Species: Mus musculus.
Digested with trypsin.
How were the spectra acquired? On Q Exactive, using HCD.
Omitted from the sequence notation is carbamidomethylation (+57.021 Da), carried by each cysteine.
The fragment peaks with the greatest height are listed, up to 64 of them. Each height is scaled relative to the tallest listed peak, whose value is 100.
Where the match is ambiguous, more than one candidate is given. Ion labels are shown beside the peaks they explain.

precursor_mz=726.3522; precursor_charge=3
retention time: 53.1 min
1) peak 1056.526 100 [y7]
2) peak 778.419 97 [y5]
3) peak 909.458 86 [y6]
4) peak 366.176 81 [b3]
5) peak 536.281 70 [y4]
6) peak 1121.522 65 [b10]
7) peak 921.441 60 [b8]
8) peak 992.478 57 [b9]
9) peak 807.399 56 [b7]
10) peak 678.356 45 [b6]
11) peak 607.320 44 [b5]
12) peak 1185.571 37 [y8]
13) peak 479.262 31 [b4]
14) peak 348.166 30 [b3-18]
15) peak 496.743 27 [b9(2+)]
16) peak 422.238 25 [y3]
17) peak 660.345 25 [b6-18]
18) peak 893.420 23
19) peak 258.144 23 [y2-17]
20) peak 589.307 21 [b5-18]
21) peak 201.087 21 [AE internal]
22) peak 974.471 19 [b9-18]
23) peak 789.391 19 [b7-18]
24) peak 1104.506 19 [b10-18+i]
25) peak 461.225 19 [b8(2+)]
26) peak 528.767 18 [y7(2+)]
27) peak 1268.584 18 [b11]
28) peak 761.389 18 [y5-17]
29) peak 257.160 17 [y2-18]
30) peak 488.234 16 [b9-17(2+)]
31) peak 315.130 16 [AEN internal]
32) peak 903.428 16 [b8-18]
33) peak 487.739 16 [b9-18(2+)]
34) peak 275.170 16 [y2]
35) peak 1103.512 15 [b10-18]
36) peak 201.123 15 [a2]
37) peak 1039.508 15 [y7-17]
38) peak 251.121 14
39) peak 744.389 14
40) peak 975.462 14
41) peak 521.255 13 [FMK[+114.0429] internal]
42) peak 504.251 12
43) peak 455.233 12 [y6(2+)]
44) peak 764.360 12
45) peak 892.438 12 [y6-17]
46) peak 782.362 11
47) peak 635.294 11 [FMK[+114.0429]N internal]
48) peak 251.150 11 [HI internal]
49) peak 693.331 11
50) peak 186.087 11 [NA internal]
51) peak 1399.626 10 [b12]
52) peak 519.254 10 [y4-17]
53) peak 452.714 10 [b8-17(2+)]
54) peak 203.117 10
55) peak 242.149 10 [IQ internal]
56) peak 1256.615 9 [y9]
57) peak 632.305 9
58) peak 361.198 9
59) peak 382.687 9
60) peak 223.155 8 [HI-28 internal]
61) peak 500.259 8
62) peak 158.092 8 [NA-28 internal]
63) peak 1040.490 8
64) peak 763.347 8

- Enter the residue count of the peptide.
  Its length is 17 residues.

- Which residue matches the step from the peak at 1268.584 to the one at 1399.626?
  The gap is 131.042, which matches methionine (M), residue mass 131.040.

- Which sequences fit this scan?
  1. EVHIQAENAEFMK[+114.0429]NFQK, 99%